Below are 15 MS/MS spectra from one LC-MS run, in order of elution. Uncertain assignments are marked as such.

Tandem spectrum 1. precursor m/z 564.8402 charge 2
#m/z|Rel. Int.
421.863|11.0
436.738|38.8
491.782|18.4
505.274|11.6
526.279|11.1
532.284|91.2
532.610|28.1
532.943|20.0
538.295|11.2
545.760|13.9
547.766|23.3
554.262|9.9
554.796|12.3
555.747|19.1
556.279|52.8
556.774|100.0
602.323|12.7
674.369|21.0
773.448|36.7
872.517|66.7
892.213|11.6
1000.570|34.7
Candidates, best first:
* KQVVEELKR - very likely, 90%
Identified fragments:
y7	872.517
y6	773.448
y8	1000.570
y8-H2O^2	491.782

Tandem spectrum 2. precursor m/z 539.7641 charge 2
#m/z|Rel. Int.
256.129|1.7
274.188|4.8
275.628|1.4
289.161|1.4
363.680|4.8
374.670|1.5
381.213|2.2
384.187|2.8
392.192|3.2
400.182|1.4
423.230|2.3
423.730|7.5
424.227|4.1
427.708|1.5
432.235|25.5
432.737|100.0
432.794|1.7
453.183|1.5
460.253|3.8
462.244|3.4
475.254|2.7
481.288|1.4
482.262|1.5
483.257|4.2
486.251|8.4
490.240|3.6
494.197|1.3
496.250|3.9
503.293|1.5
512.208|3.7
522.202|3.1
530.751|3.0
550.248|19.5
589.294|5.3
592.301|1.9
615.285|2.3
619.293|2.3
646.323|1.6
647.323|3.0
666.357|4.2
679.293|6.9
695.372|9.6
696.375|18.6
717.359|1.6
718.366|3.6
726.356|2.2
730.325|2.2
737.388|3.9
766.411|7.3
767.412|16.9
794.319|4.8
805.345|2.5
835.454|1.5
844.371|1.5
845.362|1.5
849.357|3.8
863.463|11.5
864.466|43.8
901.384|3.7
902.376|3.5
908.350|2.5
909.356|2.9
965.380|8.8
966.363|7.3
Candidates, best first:
* (-17.03)-QLAGHEGEVR - very likely, 90%
Identified fragments:
y5	589.294
y6^2	363.680
y2	274.188
y4	460.253
b5	490.240
a5	462.244
y7^2	392.192
y9-H2O^2	475.254
b8	805.345
b6	619.293
y6	726.356
y8^2	427.708
Apparently also in the isolation window: LGNDEPM(+15.99)MR (2+, m/z 539.74): b4 400.182, y4 550.248, y5 679.293, y6 794.319, y8 965.380

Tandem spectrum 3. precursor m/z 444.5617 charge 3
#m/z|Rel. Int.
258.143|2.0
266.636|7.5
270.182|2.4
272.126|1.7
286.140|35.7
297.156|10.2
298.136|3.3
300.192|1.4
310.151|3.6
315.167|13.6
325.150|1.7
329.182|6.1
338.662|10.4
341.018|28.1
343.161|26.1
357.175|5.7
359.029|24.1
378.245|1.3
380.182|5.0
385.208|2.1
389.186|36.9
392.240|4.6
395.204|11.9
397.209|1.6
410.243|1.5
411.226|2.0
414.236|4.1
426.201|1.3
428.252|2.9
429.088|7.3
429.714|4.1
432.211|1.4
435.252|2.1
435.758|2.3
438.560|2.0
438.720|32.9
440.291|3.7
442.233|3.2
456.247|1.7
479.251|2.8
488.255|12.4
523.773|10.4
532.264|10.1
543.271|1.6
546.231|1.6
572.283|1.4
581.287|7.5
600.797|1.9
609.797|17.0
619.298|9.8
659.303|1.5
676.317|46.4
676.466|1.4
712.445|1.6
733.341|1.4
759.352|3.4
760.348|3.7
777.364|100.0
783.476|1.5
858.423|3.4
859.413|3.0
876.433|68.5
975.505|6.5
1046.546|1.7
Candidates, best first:
* LGDAVVTGSHYGR - near certain, 99%
Identified fragments:
y7	777.364
y8	876.433
y6	676.317
y7^2	389.186
b3	286.140
y8^2	438.720
int GDAV	343.161
y12^2	609.797
y9^2	488.255
y3	395.204
y10^2	523.773
y6^2	338.662
y4	532.264
y5	619.298
y4^2	266.636
y11^2	581.287
y9	975.505
a4	329.182
b4	357.175
y7-H2O^2	380.182
y8-H2O^2	429.714
y5^2	310.151
y8-H2O	858.423
y7-H2O	759.352
y8-NH3	859.413
a5	428.252
y9-H2O^2	479.251
int AVV	270.182
int DAVV	385.208
precursor-H2O^3	438.560
a3	258.143
y12-H2O^2	600.797
y10	1046.546
b5	456.247
y11-H2O^2	572.283
int VVT	300.192

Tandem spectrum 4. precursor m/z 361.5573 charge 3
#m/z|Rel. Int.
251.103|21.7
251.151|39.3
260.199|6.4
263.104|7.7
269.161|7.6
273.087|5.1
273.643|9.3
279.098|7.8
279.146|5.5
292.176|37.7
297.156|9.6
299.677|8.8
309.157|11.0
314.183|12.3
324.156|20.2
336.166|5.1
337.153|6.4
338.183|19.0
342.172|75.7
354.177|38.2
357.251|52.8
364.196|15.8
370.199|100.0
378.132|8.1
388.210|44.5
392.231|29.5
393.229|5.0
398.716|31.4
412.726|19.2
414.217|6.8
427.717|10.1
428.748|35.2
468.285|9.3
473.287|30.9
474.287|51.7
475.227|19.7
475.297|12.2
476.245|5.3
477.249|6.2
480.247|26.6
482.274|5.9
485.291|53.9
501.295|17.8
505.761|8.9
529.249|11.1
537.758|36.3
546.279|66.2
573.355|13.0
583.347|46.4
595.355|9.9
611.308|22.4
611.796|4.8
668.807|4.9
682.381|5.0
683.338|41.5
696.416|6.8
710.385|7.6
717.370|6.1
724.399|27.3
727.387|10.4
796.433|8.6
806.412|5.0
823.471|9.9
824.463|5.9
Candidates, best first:
* ILLRPDEVK - very likely, 90%
Identified fragments:
y8^2	485.291
y7^2	428.748
Apparently also in the isolation window: HIHLPEPIK (3+, m/z 361.88): b2 251.151, y2 260.199, y3 357.251, b3 388.210, b4 501.295, y5 583.347, b6 727.387

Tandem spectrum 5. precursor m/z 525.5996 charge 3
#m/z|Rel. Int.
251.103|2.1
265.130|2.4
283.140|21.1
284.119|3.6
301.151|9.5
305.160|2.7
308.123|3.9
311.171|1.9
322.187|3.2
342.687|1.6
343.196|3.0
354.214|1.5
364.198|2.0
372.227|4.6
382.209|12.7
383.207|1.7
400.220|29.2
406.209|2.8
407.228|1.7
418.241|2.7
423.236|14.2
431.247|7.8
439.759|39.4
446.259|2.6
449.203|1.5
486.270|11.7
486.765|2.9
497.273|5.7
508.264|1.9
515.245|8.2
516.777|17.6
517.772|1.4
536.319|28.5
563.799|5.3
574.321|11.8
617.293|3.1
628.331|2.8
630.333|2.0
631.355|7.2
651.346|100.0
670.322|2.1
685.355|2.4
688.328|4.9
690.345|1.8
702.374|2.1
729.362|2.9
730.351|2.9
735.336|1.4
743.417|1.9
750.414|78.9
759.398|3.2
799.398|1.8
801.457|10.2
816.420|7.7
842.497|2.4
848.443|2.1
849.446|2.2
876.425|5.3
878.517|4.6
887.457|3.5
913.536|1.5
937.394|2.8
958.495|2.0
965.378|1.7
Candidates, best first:
* ATEFPAAAGGQGAAEVK - very likely, 90%
Identified fragments:
y6	574.321
y9	816.420
y13^2	563.799
b7	688.328
y10	887.457
y8	759.398
b6	617.293
y14-H2O^2	628.331
y4	446.259
y7-NH3	685.355
y7	702.374
b7-H2O	670.322
y11	958.495
y9-NH3	799.398
y7-H2O^2	342.687
b4	449.203
Apparently also in the isolation window: GDKVDITFR (2+, m/z 525.78): b3 301.151, y2 322.187, b4 400.220, y3 423.236, b5 515.245, y4 536.319, y5 651.346, y6 750.414

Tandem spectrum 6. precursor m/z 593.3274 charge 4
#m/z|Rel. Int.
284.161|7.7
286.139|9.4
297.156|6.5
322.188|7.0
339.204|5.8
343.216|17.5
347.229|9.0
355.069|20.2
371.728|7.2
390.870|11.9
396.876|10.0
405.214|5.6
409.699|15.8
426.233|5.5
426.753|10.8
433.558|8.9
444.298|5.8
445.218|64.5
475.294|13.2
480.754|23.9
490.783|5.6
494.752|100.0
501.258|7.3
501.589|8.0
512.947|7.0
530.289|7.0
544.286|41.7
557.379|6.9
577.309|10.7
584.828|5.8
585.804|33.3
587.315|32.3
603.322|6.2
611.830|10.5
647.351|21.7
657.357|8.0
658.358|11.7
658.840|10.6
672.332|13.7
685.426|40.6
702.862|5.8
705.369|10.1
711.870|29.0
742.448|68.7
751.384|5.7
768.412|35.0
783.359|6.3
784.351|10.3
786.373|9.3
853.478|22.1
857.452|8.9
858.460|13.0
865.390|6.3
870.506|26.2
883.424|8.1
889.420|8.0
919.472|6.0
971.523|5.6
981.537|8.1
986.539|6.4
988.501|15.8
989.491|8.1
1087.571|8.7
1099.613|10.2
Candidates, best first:
* ALPAGAQAGHQAVVTQQGPIQVTK - very likely, 90%
Identified fragments:
y7	742.448
y6	685.426
y8	870.506
y8-NH3	853.478
y6^2	343.216
y4	475.294
y8-H2O^2	426.753
y10	1099.613
y3	347.229
y9-NH3	981.537
y7^2	371.728
int PAGA	297.156
int PIQ	339.204
y9-H2O^2	490.783

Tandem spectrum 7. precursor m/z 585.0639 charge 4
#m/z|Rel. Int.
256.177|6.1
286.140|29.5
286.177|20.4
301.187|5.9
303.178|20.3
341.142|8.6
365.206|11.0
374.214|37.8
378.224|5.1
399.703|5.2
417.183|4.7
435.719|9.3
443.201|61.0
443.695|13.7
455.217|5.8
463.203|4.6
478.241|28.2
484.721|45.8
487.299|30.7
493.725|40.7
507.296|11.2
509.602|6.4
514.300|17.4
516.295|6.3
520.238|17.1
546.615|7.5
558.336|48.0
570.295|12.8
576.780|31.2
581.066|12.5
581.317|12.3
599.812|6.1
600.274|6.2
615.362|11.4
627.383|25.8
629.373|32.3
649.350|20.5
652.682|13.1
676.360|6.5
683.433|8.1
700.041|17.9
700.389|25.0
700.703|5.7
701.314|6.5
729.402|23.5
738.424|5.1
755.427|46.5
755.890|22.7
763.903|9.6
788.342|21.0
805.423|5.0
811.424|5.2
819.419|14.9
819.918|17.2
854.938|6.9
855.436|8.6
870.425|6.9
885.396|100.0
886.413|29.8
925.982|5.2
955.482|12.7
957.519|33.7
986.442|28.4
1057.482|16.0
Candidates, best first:
* VRPYVNPEKDVPDQAAALAGAR - near certain, 99%
Identified fragments:
y6	558.336
y4	374.214
y7	629.373
y5	487.299
b6	729.402
b11^2	649.350
y3	303.178
b14^2 M+1	819.918
b14^2	819.419
b15^3	570.295
b5	615.362
b6^2	365.206
b15^2 M+1	855.436
b14^3	546.615
b15^2	854.938
b4	516.295
b10^2	599.812
b2	256.177
b17^2	925.982
Apparently also in the isolation window: IATPSTYMMR (2+, m/z 585.79): b3 286.177, y5 701.314, y6 788.342, y7 885.396, y8 986.442, y9 1057.482

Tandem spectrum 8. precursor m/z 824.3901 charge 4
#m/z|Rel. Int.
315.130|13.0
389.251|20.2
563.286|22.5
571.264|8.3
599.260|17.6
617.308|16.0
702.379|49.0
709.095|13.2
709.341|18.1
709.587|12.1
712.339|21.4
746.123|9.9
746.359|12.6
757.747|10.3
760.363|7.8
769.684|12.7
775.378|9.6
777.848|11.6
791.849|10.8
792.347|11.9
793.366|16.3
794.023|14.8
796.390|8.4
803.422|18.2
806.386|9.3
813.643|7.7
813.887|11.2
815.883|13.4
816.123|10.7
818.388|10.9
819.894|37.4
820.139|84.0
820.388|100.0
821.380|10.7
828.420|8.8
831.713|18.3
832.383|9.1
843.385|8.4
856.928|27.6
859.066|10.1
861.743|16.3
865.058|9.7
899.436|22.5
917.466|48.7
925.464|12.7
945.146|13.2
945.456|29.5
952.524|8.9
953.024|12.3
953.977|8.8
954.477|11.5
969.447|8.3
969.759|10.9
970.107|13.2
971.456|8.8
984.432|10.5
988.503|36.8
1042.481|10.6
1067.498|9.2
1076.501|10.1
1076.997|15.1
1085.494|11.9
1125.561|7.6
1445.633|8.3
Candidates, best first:
* GGEAFHLMQAMNTGHGGSLATTHANTPTDTLR - near certain, 99%
Identified fragments:
precursor-NH3^4 M+1	820.388
precursor-NH3^4	820.139
y6	702.379
y8	917.466
precursor-H2O^4	819.894
y9	988.503
y19-NH3^2	945.456
y17^2	856.928
y10^2	563.286
y26^3	899.436
b7	712.339
y3	389.251
y7	803.422
b6	599.260
y25^3	861.743
b24^3	793.366
y18^3	617.308
b22-NH3^2	1076.997
b4	315.130
y18^2	925.464
b23^3	769.684
b22^2	1085.494
b15^2 M+1	792.347
y19^2 M+1	954.477
b15^2	791.849
b10	1042.481
b20^2	984.432
b22-H2O^2	1076.501
b26^3	865.058
y23^3	775.378
y16^2	828.420
y19^2	953.977
b9	971.456
b8	843.385
b29^3	969.447
a6	571.264
b14	1445.633
y10	1125.561

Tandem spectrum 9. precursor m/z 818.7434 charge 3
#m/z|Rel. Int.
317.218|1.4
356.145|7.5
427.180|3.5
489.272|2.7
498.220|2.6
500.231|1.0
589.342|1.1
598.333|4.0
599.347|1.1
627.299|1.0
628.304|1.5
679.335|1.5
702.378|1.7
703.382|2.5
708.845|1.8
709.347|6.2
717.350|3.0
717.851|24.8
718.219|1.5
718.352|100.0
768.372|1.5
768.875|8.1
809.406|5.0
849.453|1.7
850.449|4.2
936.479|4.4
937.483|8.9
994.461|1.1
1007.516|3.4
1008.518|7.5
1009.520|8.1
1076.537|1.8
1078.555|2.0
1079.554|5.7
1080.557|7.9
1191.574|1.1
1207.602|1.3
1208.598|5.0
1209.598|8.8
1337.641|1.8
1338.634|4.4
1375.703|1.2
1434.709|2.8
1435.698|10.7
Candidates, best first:
* GMDGKPIKDQPFELHMPDGTIK - toss-up, 60%
Identified fragments: nothing assigned
Apparently also in the isolation window: VTPEEAASFNVGDAVK (2+, m/z 817.41): y3 317.218, b6 627.299, y7 702.378, y9 936.479, y10 1007.516, y11 1078.555, y12 1207.602

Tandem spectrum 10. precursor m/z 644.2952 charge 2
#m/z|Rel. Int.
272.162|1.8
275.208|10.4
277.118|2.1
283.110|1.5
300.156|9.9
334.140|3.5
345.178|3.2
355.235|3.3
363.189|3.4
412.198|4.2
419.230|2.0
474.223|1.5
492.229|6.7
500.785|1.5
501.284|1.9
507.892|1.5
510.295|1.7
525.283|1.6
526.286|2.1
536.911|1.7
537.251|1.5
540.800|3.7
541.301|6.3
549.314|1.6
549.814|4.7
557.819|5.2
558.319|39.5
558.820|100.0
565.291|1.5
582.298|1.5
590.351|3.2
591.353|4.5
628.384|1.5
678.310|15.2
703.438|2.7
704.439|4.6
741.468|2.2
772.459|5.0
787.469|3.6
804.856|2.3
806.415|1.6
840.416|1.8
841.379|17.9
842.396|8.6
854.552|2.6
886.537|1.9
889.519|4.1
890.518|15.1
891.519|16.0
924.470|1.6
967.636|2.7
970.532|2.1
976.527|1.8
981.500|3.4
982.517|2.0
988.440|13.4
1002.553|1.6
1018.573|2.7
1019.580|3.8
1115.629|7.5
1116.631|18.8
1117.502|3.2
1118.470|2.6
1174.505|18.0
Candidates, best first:
* LGEFYWEESK - near certain, 99%
Identified fragments:
y9	1174.505
y6	841.379
y5	678.310
y7	988.440
b3	300.156
y4	492.229
int GEF	334.140
y3	363.189
y8	1117.502
y3-H2O	345.178
a3	272.162
y4-H2O	474.223

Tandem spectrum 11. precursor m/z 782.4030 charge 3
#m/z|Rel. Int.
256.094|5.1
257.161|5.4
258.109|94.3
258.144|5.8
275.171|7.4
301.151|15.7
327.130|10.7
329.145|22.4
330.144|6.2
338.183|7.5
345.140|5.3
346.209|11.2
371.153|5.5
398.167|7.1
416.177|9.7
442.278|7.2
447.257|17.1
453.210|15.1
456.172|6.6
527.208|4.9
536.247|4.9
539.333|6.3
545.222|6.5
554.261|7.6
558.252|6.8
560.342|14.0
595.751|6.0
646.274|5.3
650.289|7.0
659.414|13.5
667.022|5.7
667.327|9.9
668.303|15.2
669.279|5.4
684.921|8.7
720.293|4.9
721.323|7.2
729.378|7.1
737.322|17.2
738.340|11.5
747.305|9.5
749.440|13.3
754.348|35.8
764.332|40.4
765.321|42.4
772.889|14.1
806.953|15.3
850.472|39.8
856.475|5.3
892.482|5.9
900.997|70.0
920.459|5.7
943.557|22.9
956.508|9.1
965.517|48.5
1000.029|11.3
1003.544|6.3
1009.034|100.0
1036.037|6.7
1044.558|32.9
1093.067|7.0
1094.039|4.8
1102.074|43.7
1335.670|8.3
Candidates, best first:
* AADASETSDEGRLVGNLVLTAQK - near certain, 99%
Identified fragments:
y19^2	1009.034
b3	258.109
y17^2	900.997
y18^2	965.517
y21^2	1102.074
y16^2	850.472
y20^2	1044.558
y9	943.557
b4	329.145
y4	447.257
a4	301.151
y15^2	806.953
y5	560.342
y6	659.414
y14^2	749.440
y19-H2O^2	1000.029
y3	346.209
b5	416.177
y18-H2O^2	956.508
y13^2	684.921
y2	275.171
b5-H2O	398.167
y21-H2O^2	1093.067
b6	545.222
b12^2	595.751
y17-NH3^2	892.482
y2-NH3	258.144
y2-H2O	257.161
b7	646.274
int ADAS	345.140
b6-H2O	527.208

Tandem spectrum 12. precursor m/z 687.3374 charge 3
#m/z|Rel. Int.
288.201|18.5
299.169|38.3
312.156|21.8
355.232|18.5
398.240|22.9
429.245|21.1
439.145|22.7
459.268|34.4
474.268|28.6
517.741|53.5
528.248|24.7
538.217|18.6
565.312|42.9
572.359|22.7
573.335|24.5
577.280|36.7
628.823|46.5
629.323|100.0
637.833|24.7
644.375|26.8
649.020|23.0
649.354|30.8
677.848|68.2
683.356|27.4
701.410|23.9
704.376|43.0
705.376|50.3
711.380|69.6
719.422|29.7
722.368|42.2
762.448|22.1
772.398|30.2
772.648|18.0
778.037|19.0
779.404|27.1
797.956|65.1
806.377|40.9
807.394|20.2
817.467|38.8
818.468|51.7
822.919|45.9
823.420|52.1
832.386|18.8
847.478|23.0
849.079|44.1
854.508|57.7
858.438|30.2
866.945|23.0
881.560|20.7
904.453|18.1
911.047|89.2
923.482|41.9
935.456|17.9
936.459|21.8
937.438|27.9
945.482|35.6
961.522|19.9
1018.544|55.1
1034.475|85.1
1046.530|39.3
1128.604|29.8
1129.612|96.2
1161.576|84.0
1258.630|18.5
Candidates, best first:
* VGAVAPGMIETPMTQGMNQK - very likely, 90%
Identified fragments:
y9	1034.475
y9^2	517.741
y7	806.377
y5	577.280
y8	937.438
b8	683.356
b5	398.240

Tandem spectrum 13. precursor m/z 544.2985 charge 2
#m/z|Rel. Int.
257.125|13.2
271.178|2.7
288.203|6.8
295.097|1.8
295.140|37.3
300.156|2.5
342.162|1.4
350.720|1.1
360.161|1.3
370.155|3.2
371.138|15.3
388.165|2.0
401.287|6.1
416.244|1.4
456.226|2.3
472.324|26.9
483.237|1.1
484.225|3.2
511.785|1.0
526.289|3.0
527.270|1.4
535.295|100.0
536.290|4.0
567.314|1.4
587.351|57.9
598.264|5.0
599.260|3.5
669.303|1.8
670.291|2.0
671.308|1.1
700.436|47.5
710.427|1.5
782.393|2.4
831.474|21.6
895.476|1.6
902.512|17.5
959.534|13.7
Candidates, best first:
* QGAMLDALLR - near certain, 99%
Identified fragments:
precursor-H2O^2	535.295
y5	587.351
y6	700.436
y4	472.324
y7	831.474
y8	902.512
b4-NH3	371.138
y9	959.534
b3	257.125
y2	288.203
y3	401.287
b6-H2O	598.264
b5-NH3	484.225
b4-H2O	370.155
y2-NH3	271.178
int LDA	300.156
b8-H2O	782.393
b7-NH3	670.291
b4	388.165
b7-H2O	669.303
b9-H2O	895.476
y7^2	416.244
int MLD	360.161
b5-H2O	483.237
y6^2	350.720

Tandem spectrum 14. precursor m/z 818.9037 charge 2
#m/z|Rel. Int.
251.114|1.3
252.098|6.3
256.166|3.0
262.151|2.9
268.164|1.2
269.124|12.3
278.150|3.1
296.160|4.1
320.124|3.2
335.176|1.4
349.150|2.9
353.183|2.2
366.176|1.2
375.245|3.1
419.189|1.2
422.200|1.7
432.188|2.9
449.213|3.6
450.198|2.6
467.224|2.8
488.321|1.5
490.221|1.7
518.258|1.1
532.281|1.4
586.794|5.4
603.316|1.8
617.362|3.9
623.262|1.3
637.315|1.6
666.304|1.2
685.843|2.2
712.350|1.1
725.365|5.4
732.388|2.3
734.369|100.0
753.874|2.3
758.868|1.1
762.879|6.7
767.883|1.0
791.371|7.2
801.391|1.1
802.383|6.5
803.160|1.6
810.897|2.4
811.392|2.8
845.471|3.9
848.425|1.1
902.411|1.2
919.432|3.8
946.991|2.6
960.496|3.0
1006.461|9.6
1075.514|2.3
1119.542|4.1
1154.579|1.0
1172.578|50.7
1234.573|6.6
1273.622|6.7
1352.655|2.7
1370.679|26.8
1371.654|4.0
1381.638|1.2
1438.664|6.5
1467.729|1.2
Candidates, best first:
* VVGFDLSQGMLDEAR - very likely, 90%
Identified fragments:
y9	1006.461
y7	791.371
y11	1234.573
y13	1438.664
y10	1119.542
y8	919.432
b3	256.166
y5	603.316
y4	490.221
y8-NH3	902.411
y12	1381.638
b5	518.258

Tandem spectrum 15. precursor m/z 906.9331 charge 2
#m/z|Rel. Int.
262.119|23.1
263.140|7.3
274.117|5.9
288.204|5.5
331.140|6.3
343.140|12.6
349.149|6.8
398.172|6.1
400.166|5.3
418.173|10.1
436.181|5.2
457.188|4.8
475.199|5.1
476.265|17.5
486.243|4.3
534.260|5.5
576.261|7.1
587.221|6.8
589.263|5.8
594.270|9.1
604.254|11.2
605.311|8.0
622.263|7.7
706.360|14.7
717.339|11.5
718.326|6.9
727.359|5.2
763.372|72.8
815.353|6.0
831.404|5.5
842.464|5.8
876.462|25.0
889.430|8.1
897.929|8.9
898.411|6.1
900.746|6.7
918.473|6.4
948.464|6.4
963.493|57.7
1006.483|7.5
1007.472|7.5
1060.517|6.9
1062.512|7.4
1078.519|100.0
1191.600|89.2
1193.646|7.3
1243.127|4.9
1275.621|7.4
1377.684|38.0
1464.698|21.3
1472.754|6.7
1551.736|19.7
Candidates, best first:
* FNSSWLDSLGTEGMIR - near certain, 99%
Identified fragments:
y10	1078.519
y11	1191.600
y7	763.372
y9	963.493
y12	1377.684
y8	876.462
b2	262.119
y13	1464.698
y14	1551.736
y4	476.265
y6	706.360
b6-H2O	717.339
b5-H2O	604.254
b4-H2O	418.173
a5	594.270
precursor-H2O^2	897.929
y5	605.311
b5	622.263
y10-H2O	1060.517
b6-NH3	718.326
b3	349.149
b3-H2O	331.140
precursor-NH3^2	898.411
int SW	274.117
y2	288.204
b4	436.181

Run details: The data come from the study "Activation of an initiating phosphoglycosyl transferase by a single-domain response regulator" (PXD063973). Sample organism: Myxococcus xanthus DK 1622. The sample: strain: DK1622 background; material: cells. Proteolytic enzyme: trypsin. Mass spectrometer: Orbitrap Exploris 480. Fragmentation method: HCD.